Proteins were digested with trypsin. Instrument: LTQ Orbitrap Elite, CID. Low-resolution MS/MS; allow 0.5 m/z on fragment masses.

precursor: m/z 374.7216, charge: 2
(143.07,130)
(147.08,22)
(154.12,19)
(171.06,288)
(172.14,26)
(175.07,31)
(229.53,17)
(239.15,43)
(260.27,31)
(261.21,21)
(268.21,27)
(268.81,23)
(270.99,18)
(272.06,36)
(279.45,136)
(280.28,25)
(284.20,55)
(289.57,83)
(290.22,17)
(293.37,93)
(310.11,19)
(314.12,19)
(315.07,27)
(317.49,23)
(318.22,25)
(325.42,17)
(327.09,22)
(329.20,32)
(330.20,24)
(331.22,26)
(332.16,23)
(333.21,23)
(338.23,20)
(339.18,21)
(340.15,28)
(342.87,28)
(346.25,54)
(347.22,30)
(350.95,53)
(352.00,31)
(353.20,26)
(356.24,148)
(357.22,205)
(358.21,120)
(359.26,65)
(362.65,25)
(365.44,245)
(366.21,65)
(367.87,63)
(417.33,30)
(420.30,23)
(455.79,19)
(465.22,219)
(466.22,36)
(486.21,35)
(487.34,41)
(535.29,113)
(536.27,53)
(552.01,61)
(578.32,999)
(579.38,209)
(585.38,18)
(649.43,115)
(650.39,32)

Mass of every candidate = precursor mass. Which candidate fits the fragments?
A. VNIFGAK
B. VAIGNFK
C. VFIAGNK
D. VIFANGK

Option B. Match counts for b and y ions: 6 for A, 8 for B, 5 for C and 6 for D.

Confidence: 90%
Ion assignments: y5 (578.32) | b2 (171.06) | y4 (465.22) | y5 M+1 (579.38) | a2 (143.07) | y6 (649.43) | y5++ (289.57) | b3 (284.20) | y4 M+1 (466.22) | y6 M+1 (650.39) | y1 (147.08)